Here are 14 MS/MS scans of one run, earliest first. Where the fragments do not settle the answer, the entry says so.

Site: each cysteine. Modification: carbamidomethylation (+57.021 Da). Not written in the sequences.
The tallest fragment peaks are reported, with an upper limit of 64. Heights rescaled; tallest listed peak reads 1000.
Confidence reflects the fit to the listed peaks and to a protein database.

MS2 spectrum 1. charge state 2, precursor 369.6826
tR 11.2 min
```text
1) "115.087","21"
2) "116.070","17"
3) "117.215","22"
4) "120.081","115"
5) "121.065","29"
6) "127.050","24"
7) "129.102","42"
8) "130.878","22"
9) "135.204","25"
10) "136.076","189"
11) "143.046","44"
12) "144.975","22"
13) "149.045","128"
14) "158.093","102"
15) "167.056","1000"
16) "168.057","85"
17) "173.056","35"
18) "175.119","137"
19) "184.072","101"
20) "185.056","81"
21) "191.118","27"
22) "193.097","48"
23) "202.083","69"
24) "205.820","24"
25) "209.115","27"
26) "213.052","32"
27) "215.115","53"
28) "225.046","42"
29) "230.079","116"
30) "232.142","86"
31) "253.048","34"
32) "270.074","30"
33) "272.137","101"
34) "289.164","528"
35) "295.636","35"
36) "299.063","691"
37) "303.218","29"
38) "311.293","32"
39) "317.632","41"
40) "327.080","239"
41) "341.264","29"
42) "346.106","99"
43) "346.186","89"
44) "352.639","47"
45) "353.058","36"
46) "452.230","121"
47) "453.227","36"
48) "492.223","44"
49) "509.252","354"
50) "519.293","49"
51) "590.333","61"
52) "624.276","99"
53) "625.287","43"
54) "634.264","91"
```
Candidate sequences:
1. SPTYGGR at M+1 (prob. 65%)
2. DLYGGGR at M+1 (prob. 30%)
Another sequence also explains some of the peaks.
Measured neutral mass: 737.351 Da (M+1 peak)
Annotated peaks for the leading candidate:
  136.076 imm. Y
  158.093 y1-NH3
  175.119 y1
  215.115 y2-NH3
  232.142 y2
  272.137 y3-NH3
  289.164 y3
  452.230 y4

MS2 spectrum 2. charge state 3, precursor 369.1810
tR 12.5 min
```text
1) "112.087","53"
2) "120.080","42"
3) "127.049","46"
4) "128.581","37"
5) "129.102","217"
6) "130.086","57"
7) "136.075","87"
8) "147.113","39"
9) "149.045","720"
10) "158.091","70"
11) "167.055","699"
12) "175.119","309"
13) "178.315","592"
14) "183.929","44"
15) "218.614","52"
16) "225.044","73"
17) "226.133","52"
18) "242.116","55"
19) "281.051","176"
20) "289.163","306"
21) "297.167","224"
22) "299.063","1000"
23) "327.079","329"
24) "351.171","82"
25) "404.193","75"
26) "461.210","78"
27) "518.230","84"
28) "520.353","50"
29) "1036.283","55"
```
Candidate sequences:
1. LKDETGGDGGR at M+1 (prob. 99%)
Measured neutral mass: 1104.521 Da (M+1 peak)
Annotated peaks:
  112.087 imm. R-NH3
  158.091 y1-NH3
  175.119 y1
  289.163 y3
  351.171 b7²⁺
  404.193 y4
  461.210 y5
  518.230 y6

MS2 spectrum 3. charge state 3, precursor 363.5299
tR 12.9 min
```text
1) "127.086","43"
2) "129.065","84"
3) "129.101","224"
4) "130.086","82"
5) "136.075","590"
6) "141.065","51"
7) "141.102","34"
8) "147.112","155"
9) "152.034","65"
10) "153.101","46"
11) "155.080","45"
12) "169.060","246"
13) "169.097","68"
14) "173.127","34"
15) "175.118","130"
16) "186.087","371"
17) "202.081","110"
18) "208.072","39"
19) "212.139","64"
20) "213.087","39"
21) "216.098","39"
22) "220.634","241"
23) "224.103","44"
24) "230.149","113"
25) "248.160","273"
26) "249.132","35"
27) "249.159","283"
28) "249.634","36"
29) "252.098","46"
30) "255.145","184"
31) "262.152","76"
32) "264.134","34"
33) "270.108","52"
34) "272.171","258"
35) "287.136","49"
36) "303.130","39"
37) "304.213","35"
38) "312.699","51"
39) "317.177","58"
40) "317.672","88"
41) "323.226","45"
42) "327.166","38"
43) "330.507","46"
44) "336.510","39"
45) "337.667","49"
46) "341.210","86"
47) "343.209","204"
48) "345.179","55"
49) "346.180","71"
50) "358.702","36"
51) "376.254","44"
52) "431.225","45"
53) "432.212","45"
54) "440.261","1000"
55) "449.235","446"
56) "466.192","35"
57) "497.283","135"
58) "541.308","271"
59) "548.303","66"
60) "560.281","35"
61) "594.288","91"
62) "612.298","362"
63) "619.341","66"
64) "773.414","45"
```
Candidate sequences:
1. LSNGPAGDTKK at M+1 (prob. 90%)
Measured neutral mass: 1087.568 Da (M+1 peak)
Annotated peaks:
  129.101 y1-H2O
  130.086 y1-NH3
  147.112 y1
  173.127 a2
  358.702 y7²⁺
  376.254 y3
  548.303 y5
  619.341 y6
  773.414 y8

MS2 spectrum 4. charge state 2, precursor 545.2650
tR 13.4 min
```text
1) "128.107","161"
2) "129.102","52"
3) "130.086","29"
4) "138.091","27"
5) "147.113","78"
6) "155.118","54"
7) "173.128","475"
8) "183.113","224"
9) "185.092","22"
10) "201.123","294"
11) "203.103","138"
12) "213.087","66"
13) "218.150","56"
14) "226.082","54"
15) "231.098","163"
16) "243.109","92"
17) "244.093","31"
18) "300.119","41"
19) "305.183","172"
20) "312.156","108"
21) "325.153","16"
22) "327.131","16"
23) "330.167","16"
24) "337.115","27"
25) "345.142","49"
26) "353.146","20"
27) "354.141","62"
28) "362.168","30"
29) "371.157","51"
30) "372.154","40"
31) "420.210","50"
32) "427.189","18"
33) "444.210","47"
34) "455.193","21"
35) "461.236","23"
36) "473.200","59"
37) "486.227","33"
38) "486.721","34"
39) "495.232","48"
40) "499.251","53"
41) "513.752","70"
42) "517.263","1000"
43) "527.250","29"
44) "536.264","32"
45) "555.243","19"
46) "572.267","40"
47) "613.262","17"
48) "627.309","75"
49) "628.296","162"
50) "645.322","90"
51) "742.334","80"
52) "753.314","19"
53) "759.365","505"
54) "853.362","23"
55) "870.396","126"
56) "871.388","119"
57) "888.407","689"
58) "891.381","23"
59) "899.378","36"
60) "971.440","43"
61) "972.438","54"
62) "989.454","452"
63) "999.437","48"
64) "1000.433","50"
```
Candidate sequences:
1. VTENQPDSAK at M+1 (prob. 99%)
Measured neutral mass: 1088.515 Da (M+1 peak)
Annotated peaks:
  129.102 y1-H2O
  130.086 y1-NH3
  147.113 y1
  173.128 a2
  183.113 b2-H2O
  185.092 int(PD-CO)
  201.123 b2
  203.103 int(TE-CO)
  213.087 int(PD)
  218.150 y2
  226.082 int(EN-H2O)
  231.098 int(TE)
  243.109 int(NQ)
  244.093 int(EN)
  300.119 int(PDS)
  305.183 y3
  312.156 b3-H2O
  327.131 int(TEN-H2O)
  330.167 b3
  345.142 int(TEN)
  354.141 int(ENQ-H2O)
  371.157 int(PDSA)
  372.154 int(ENQ)
  420.210 y4
  444.210 b4
  455.193 int(NQPD)
  473.200 int(TENQ)
  486.227 y9-H2O²⁺
  486.721 y9-NH3²⁺
  495.232 y9²⁺
  499.251 y5-H2O
  517.263 y5
  555.243 b5-NH3
  572.267 b5
  627.309 y6-H2O
  628.296 y6-NH3
  645.322 y6
  742.334 y7-NH3
  759.365 y7
  853.362 b8-H2O
  870.396 y8-H2O
  871.388 b8
  888.407 y8
  971.440 y9-H2O
  972.438 y9-NH3
  989.454 y9

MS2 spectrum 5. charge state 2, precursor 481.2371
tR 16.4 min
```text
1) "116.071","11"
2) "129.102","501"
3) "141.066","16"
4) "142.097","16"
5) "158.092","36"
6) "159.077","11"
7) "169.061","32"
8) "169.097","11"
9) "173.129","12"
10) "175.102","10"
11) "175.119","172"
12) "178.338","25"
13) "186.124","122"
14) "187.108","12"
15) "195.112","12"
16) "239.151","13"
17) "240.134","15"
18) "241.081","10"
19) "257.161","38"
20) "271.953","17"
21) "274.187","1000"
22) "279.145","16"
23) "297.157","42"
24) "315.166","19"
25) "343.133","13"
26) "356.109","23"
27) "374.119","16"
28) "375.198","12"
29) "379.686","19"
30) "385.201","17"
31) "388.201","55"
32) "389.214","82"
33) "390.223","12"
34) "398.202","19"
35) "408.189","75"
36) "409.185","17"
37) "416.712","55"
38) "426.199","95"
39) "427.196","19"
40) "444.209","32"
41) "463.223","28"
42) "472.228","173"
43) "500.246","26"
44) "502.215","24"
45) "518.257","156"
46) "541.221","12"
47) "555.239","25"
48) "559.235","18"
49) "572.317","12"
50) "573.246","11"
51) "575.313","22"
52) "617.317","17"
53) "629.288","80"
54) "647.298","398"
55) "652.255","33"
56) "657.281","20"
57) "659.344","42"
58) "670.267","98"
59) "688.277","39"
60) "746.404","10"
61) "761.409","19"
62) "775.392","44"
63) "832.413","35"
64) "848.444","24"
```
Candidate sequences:
1. EGKEEDVR (prob. 90%)
Measured neutral mass: 960.460 Da
Annotated peaks:
  158.092 y1-NH3
  159.077 a2
  169.061 b2-H2O
  175.119 y1
  186.124 int(GK)
  257.161 y2-NH3
  274.187 y2
  297.157 b3-H2O
  315.166 b3
  356.109 int(EED-H2O)
  374.119 int(EED)
  379.686 y6-NH3²⁺
  388.201 y6²⁺
  389.214 y3
  416.712 y7²⁺
  426.199 b4-H2O
  444.209 b4
  472.228 precursor-H2O²⁺
  500.246 y4-H2O
  502.215 int(KEED)
  518.257 y4
  555.239 b5-H2O
  573.246 b5
  629.288 y5-H2O
  647.298 y5
  670.267 b6-H2O
  688.277 b6
  775.392 y6
  832.413 y7

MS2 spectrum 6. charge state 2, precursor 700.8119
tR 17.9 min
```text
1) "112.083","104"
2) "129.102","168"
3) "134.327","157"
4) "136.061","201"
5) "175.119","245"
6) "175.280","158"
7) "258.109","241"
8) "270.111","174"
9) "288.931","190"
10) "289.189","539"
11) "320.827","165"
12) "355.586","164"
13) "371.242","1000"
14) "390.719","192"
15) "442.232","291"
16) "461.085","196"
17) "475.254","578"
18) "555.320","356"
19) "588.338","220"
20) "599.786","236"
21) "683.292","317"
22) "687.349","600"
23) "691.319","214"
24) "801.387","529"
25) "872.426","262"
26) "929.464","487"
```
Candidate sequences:
1. SNGPDGANGSGDPVR at M+1 (prob. 85%)
2. another sequence or form (prob. 15%)
Measured neutral mass: 1399.609 Da (M+1 peak)
Annotated peaks:
  175.119 y1
  270.111 int(GPD)
  371.242 y3
  599.786 y13²⁺
  687.349 y7
  691.319 precursor-H2O²⁺
  801.387 y8
  872.426 y9
  929.464 y10

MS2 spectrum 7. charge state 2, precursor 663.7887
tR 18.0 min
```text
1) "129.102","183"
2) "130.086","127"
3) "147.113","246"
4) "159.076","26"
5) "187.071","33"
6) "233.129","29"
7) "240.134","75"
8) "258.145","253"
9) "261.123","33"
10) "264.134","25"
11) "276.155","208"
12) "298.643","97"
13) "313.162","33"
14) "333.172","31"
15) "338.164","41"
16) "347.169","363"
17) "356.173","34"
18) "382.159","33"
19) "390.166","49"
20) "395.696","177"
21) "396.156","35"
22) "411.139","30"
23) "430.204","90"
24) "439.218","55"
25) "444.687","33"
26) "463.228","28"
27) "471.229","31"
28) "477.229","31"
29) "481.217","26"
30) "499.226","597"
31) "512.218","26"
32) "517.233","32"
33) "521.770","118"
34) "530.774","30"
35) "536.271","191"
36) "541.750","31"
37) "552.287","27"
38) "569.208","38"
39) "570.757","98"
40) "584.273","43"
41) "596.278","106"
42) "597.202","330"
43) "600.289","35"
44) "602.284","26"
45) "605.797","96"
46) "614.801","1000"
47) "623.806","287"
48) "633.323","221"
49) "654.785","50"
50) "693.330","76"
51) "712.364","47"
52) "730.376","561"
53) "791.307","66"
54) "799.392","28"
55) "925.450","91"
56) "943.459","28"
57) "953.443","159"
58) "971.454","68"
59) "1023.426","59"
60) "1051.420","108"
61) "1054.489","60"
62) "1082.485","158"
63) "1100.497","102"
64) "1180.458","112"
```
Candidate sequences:
1. GESRS(ph)PPPYEK (prob. 99%)
Measured neutral mass: 1325.563 Da
Annotated peaks:
  129.102 y1-H2O
  130.086 y1-NH3
  147.113 y1
  159.076 a2
  187.071 b2
  233.129 int(PY-CO)
  258.145 y2-H2O
  261.123 int(PY)
  276.155 y2
  298.643 b6-H3PO4²⁺
  347.169 b7-H3PO4²⁺
  390.166 int(PYE)
  395.696 b8-H3PO4²⁺
  396.156 b7²⁺
  411.139 int(SRS(ph))
  430.204 b4
  439.218 y3
  444.687 b8²⁺
  477.229 b9-H3PO4²⁺
  499.226 b5-H3PO4
  521.770 y9-H3PO4²⁺
  536.271 y4
  541.750 b10-H3PO4²⁺
  569.208 a5
  570.757 y9²⁺
  584.273 int(PPPYE)
  596.278 b6-H3PO4
  597.202 b5
  614.801 precursor-H3PO4²⁺
  633.323 y5
  654.785 precursor-H2O²⁺
  693.330 b7-H3PO4
  712.364 y6-H2O
  730.376 y6
  791.307 b7
  799.392 y7-H3PO4
  953.443 b9-H3PO4
  1023.426 a9
  1051.420 b9
  1082.485 b10-H3PO4
  1180.458 b10

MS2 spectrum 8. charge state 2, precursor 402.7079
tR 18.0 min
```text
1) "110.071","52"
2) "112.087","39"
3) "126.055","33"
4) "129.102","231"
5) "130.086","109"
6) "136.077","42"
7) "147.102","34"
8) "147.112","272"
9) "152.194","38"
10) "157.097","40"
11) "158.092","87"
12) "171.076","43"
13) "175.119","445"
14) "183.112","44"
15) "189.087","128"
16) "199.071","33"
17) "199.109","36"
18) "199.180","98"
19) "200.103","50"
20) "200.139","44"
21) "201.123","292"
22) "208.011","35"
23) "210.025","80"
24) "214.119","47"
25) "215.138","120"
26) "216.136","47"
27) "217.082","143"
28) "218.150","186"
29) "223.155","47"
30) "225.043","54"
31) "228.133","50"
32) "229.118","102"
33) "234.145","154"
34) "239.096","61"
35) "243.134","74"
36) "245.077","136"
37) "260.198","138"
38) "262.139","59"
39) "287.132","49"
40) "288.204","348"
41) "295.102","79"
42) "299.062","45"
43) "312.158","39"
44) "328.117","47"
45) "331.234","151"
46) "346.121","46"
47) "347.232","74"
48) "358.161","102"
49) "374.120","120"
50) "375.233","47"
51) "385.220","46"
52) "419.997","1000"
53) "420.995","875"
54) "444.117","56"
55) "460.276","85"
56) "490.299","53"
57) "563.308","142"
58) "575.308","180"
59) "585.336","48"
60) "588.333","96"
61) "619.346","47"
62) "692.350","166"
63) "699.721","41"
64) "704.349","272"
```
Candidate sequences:
1. VEDELAK at M+1 (prob. 80%)
2. VEEDIAK at M+1 (prob. 10%)
Another sequence also explains some of the peaks.
Measured neutral mass: 803.401 Da (M+1 peak)
Annotated peaks for the leading candidate:
  129.102 y1-H2O
  130.086 y1-NH3
  147.112 y1
  200.139 y2-H2O
  201.123 a2
  218.150 y2
  229.118 b2
  331.234 y3
  358.161 int(DEL)
  374.120 int(EDE)
  460.276 y4
  575.308 y5
  704.349 y6

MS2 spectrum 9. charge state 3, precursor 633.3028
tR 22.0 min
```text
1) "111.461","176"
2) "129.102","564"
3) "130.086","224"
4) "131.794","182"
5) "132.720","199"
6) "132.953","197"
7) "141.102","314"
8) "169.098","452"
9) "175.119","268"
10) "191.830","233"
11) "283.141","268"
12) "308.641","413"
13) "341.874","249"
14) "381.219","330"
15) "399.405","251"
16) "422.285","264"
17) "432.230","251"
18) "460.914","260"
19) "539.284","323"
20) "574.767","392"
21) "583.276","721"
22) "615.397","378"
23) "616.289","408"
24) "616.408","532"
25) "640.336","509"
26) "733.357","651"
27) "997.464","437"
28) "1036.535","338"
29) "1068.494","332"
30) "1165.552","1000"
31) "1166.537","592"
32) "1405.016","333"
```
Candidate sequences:
1. M(ox)KEQTVPANNETSASFK (prob. 90%)
Measured neutral mass: 1896.887 Da
Annotated peaks:
  129.102 y1-H2O
  130.086 y1-NH3
  141.102 int(PA-CO)
  169.098 int(PA)
  283.141 int(PAN)
  308.641 b5-H2O²⁺
  381.219 y3
  539.284 y5
  574.767 y11-NH3²⁺
  583.276 y11²⁺
  640.336 y6
  733.357 b6
  997.464 y9
  1068.494 y10
  1165.552 y11

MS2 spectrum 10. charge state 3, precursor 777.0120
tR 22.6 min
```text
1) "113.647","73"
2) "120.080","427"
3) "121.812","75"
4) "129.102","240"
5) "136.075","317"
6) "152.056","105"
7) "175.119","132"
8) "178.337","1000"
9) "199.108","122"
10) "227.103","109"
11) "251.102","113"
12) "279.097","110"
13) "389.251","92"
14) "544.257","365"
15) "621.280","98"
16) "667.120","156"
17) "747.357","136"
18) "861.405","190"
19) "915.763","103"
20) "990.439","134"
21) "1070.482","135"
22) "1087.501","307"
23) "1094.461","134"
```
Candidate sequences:
1. YDENVKEESFPENNEDNKK at M+1 (prob. 90%)
Measured neutral mass: 2328.014 Da (M+1 peak)
Annotated peaks:
  120.080 imm. F
  129.102 y1-H2O
  136.075 imm. Y
  199.108 int(PE-CO)
  227.103 int(PE)
  251.102 a2
  279.097 b2
  389.251 y3
  544.257 y9²⁺
  747.357 y6
  861.405 y7
  990.439 y8
  1070.482 y9-NH3
  1087.501 y9
  1094.461 b9

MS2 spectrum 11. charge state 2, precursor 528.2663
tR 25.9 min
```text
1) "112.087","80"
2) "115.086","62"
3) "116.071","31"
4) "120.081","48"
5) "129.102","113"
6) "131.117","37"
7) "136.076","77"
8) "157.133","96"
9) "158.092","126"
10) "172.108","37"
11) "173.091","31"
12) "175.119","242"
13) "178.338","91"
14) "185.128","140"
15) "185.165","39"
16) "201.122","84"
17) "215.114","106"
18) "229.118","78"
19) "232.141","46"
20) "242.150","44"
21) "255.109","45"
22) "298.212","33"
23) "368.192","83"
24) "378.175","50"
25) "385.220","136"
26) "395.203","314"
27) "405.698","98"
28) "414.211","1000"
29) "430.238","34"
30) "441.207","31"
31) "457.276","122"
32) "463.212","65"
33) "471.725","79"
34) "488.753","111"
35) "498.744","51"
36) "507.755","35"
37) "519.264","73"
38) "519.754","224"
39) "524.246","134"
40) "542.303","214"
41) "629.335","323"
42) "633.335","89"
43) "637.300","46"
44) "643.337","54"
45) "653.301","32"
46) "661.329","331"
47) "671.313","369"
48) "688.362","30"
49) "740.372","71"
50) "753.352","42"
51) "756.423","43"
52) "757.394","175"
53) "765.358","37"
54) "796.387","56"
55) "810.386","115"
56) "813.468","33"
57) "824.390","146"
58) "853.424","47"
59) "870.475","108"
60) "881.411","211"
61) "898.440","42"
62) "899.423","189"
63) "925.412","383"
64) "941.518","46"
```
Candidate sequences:
1. LDRFEYGR (prob. 99%)
Measured neutral mass: 1054.518 Da
Annotated peaks:
  112.087 imm. R-NH3
  120.081 imm. F
  136.076 imm. Y
  158.092 y1-NH3
  175.119 y1
  201.122 a2
  215.114 y2-NH3
  229.118 b2
  232.141 y2
  368.192 b3-NH3
  378.175 y3-NH3
  385.220 b3
  395.203 y3
  405.698 y6-NH3²⁺
  414.211 y6²⁺
  441.207 b7²⁺
  463.212 y7-NH3²⁺
  471.725 y7²⁺
  519.264 precursor-H2O²⁺
  519.754 precursor-NH3²⁺
  524.246 y4
  633.335 a5
  653.301 y5-H2O
  661.329 b5
  671.313 y5
  810.386 y6-NH3
  824.390 b6
  853.424 a7
  881.411 b7
  925.412 y7-NH3

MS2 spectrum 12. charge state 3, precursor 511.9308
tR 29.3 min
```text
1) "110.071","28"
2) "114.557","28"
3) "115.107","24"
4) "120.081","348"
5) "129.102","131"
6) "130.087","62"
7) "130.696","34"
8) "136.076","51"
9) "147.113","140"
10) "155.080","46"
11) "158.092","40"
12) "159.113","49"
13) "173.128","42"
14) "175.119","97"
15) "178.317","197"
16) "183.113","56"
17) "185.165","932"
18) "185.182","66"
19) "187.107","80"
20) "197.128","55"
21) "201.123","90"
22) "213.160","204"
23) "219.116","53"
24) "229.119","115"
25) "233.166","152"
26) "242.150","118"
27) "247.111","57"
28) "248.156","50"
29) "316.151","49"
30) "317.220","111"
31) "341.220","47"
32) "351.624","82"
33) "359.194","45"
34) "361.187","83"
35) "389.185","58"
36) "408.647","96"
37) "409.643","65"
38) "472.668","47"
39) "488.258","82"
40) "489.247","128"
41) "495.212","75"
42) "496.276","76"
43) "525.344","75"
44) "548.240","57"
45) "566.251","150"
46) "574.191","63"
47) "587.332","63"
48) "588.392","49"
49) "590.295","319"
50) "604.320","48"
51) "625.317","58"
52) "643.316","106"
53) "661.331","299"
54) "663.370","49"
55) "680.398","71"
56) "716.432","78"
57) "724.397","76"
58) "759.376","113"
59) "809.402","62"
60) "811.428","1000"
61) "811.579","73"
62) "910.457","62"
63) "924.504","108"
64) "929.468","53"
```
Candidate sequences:
1. IQM(ox)VVGDIATQGER at M+1 (prob. 99%)
Species: Arabidopsis thaliana
Measured neutral mass: 1532.771 Da (M+1 peak)
Annotated peaks:
  158.092 y1-NH3
  175.119 y1
  242.150 b2
  361.187 y3
  389.185 b3
  488.258 b4
  489.247 y4
  587.332 b5
  590.295 y5
  643.316 y6-H2O
  661.331 y6
  759.376 b7

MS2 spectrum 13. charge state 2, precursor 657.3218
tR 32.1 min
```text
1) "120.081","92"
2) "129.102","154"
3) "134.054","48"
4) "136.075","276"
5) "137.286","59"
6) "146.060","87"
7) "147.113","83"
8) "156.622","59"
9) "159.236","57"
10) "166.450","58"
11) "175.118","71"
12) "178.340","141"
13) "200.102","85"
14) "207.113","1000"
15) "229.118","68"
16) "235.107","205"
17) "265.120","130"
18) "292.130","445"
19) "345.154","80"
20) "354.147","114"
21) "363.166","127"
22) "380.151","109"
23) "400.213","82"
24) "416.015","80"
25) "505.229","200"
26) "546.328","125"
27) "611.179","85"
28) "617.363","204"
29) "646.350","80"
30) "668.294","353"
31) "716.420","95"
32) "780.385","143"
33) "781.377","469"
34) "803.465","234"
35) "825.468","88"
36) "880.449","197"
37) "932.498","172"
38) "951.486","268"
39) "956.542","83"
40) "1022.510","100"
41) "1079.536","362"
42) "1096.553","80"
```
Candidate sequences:
1. SFGAAVIYN(deam)NEK (prob. 60%)
2. SFGAAVIYNN(deam)EK (prob. 35%)
These differ only in where the modification sits.
Measured neutral mass: 1312.629 Da
Annotated peaks for the leading candidate:
  120.081 imm. F
  129.102 y1-H2O
  136.075 imm. Y
  147.113 y1
  200.102 int(GAA)
  207.113 a2
  235.107 b2
  292.130 b3
  345.154 b4-H2O
  363.166 b4
  505.229 y4
  646.350 b7
  668.294 y5
  781.377 y6
  880.449 y7
  951.486 y8
  1022.510 y9
  1079.536 y10

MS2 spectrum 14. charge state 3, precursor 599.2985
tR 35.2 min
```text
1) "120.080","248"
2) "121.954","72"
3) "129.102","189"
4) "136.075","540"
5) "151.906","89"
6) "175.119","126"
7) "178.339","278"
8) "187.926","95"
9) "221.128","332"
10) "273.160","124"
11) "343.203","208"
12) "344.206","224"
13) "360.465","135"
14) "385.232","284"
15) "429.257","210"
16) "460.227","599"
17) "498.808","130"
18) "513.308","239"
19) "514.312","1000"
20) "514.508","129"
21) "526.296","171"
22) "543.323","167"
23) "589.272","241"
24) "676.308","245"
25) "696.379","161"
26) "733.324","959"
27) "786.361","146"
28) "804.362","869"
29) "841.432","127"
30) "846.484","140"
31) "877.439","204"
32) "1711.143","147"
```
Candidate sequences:
1. LGNQLSTYLAGSEGNNR at M+2 (prob. 99%)
Measured neutral mass: 1794.874 Da (M+2 peak)
Annotated peaks:
  136.075 imm. Y
  175.119 y1
  460.227 y4
  526.296 b5
  589.272 y5
  676.308 y6
  733.324 y7
  804.362 y8
  877.439 b8

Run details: The sample was taken from Arabidopsis thaliana. The study searched for regulators of the meiotic recombinase DMC1 stability in Arabidopsis by anti-FLAG immunoprecipitation-mass spectrometry of DMC1-FLAG transgenic plants, with empty-vector (FLAG) plants used to remove background interactors. Candidate interactors were analysed for GO enrichment and DMC1 ubiquitination sites were mapped. Sample conditions: treatment: anti-FLAG immunoprecipitation. Enzyme: trypsin. How were the spectra acquired? On Orbitrap Fusion Lumos, using HCD.